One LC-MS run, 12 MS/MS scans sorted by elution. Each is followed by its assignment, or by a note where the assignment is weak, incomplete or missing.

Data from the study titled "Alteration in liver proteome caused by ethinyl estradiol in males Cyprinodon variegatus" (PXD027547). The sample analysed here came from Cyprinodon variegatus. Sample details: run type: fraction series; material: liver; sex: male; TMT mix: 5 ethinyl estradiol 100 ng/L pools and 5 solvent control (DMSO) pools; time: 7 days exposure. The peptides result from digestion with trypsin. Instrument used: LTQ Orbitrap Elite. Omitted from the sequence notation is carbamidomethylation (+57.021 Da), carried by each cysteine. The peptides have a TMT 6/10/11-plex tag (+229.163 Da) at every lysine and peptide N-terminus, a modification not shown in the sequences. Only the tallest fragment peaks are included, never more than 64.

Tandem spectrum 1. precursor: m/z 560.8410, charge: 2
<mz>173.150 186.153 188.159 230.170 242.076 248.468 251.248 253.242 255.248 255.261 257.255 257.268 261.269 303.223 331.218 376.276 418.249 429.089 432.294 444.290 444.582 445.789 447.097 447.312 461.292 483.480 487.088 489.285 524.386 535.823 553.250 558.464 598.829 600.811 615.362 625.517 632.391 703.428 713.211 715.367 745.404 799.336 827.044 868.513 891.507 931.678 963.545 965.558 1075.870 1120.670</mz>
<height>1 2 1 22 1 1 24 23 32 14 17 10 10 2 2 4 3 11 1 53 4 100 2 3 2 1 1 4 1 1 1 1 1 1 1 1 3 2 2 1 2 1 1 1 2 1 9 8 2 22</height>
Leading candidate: TSAANAK, 0.50
Peak labels: 230.170 -> cleaved tag; 303.223 -> a1; 331.218 -> b1; 376.276 -> y1; 418.249 -> b2; 447.312 -> y2; 461.292 -> a3; 489.285 -> b3; 615.362 -> y4-NH3; 632.391 -> y4; 703.428 -> y5; 745.404 -> b6; 1120.670 -> prec

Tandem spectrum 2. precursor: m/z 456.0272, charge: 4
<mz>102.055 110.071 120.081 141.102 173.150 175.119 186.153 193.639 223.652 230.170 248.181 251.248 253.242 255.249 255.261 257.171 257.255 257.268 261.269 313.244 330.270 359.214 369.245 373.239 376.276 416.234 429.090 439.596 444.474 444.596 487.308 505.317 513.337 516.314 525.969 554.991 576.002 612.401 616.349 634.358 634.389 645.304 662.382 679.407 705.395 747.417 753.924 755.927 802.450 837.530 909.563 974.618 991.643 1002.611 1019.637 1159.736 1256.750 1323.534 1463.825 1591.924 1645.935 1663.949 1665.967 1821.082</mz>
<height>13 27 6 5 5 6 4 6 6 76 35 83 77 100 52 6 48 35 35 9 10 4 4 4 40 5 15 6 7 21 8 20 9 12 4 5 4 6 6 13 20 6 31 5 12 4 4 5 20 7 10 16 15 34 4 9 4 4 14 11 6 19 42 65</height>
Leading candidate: RFEKPAEEK, 0.99
Chemical formula: C74[13C]12H140N17[15N]3O22
Precursor error: +1.8 ppm
From protein: SERPINE1 mRNA binding protein 1b (A0A3Q2CMB7)
Peak labels: 102.055 -> imm E; 120.081 -> imm F; 193.639 -> b1++; 230.170 -> cleaved tag; 376.276 -> y1; 439.596 -> b7+++; 487.308 -> y2-H2O; 505.317 -> y2; 516.314 -> b2-NH3; 616.349 -> y3-H2O; 634.358 -> y3; 634.389 -> a3; 662.382 -> b3; 705.395 -> y4; 802.450 -> y5; 991.643 -> a4; 1002.611 -> b4-NH3; 1019.637 -> b4; 1821.082 -> prec

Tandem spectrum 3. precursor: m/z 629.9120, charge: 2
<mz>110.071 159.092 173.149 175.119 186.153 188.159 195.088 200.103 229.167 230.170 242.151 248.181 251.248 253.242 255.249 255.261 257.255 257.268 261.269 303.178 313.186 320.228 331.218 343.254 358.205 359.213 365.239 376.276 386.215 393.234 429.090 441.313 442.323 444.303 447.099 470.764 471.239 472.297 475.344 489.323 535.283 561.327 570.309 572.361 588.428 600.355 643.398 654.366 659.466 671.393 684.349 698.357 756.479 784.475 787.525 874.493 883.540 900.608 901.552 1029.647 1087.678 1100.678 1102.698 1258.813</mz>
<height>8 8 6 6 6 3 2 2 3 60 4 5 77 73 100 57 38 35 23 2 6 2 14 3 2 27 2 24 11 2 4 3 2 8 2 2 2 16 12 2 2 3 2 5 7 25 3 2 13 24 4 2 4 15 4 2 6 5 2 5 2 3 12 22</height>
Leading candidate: ELQALVK, 0.85
Chemical formula: C52[13C]8H105N11[15N]2O15
Precursor error: +2.6 ppm
Peak labels: 230.170 -> cleaved tag; 313.186 -> int(LQA); 331.218 -> a1; 359.213 -> b1; 376.276 -> y1; 444.303 -> a2; 472.297 -> b2; 475.344 -> y2; 572.361 -> a3; 588.428 -> y3; 600.355 -> b3; 643.398 -> a4; 654.366 -> b4-NH3; 659.466 -> y4; 671.393 -> b4; 756.479 -> a5; 784.475 -> b5; 787.525 -> y5; 883.540 -> b6; 900.608 -> y6; 1258.813 -> prec

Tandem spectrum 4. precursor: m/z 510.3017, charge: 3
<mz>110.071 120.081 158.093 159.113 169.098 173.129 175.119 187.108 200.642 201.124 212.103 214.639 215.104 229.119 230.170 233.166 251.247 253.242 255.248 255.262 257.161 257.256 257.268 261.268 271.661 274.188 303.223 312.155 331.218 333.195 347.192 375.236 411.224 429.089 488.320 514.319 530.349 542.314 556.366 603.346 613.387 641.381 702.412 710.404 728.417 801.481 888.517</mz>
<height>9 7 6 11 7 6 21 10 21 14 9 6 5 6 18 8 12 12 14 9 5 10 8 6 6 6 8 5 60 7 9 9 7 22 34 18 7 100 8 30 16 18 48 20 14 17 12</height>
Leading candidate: not identified

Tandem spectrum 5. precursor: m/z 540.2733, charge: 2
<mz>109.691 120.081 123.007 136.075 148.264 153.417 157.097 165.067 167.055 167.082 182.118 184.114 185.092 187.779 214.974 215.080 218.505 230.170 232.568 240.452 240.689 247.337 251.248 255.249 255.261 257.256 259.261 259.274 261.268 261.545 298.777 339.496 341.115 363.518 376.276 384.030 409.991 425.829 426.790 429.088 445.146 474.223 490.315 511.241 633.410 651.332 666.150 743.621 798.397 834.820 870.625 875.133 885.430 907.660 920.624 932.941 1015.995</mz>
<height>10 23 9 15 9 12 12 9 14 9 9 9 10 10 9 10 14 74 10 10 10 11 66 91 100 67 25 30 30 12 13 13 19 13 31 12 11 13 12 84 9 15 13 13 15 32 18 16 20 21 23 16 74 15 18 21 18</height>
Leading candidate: unidentified

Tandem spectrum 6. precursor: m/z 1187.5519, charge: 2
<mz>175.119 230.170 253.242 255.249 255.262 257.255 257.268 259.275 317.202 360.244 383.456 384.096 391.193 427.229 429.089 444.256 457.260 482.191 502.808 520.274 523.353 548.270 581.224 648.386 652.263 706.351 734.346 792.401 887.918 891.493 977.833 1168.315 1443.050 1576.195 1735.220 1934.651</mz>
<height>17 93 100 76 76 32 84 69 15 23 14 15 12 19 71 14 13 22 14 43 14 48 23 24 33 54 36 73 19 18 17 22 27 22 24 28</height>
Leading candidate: GTCWPGESSYLDFSNPATR, 0.90
Chemical formula: C101[13C]4H153N26[15N]O34S
Precursor error: -0.3 ppm
From protein: Glucosidase, alpha; neutral C (A0A3Q2FK16)
Peak labels: 175.119 -> y1; 230.170 -> cleaved tag; 360.244 -> a2; 427.229 -> y4-NH3; 444.256 -> y4; 520.274 -> a3; 548.270 -> b3; 706.351 -> a4; 734.346 -> b4; 792.401 -> y7

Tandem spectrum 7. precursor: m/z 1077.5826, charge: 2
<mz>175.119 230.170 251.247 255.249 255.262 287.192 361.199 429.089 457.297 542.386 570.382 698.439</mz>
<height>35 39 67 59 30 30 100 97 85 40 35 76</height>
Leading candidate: GLGLQPLASDQQLQDWR, 0.90
Chemical formula: C92[13C]4H153N26[15N]O29
Precursor error: +3.5 ppm
From protein: D-glutamate cyclase (A0A3Q2EJY0)
Peak labels: 175.119 -> y1; 230.170 -> cleaved tag; 287.192 -> b1; 361.199 -> y2; 457.297 -> b3; 542.386 -> a4; 570.382 -> b4; 698.439 -> b5

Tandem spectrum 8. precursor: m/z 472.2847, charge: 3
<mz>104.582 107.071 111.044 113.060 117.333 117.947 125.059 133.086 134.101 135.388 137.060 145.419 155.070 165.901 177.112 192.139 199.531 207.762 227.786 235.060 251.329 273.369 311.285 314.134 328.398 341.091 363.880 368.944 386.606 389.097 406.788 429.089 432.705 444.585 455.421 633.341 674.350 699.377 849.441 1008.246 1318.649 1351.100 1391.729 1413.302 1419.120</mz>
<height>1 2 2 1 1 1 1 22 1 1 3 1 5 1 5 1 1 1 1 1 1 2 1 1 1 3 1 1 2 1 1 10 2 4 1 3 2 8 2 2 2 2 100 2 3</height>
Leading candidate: no reliable match

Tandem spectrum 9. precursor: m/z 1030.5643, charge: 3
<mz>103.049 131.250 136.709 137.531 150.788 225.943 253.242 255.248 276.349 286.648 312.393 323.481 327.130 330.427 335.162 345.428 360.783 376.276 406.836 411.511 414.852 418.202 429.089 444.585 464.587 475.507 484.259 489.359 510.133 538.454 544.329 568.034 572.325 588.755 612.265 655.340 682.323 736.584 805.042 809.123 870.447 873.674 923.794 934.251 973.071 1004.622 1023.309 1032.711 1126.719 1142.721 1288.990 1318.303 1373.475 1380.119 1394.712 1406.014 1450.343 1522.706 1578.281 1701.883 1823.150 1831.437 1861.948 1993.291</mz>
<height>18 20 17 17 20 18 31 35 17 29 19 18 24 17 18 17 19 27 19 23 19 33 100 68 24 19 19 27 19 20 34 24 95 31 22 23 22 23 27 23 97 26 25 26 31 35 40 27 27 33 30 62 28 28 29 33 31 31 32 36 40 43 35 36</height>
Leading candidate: DGGIPSNPDNIYLSTGASDAIVTILK, 0.60
Peak labels: 376.276 -> y1; 489.359 -> y2; 544.329 -> a4; 572.325 -> b4; 870.447 -> b7

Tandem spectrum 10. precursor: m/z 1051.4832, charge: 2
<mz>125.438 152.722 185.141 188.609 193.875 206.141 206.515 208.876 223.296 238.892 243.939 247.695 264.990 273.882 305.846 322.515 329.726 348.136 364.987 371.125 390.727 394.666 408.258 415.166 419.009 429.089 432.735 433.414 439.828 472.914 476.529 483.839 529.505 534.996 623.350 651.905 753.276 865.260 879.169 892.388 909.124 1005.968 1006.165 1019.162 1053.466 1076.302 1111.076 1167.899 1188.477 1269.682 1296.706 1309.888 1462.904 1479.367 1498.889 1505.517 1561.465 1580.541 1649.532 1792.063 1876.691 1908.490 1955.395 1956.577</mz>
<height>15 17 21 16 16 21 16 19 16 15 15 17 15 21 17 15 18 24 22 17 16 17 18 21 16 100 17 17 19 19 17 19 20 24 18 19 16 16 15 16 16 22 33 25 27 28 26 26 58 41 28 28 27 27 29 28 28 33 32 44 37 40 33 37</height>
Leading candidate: unidentified

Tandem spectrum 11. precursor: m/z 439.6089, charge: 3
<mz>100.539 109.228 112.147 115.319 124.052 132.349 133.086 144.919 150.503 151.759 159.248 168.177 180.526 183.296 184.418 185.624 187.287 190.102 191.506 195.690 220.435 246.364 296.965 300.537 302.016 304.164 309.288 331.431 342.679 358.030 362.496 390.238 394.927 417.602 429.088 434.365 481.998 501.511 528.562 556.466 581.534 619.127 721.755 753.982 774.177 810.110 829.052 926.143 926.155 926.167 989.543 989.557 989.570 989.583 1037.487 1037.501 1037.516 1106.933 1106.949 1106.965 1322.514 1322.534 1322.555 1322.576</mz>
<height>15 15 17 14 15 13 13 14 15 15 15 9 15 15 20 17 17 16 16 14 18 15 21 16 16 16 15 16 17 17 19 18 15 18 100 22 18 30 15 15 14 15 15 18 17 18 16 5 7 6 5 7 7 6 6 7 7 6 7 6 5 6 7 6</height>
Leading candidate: no confident match

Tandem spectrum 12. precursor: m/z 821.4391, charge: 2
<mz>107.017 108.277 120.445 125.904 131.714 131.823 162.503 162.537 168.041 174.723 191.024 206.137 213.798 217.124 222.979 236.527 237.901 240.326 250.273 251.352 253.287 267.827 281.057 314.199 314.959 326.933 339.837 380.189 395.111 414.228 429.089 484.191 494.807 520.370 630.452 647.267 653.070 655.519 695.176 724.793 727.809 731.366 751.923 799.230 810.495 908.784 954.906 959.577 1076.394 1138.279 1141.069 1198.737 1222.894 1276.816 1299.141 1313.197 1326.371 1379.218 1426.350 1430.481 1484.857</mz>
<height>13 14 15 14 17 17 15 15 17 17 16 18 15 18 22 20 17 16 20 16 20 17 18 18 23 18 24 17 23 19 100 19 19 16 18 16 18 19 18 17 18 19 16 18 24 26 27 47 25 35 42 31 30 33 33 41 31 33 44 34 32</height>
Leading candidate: no reliable match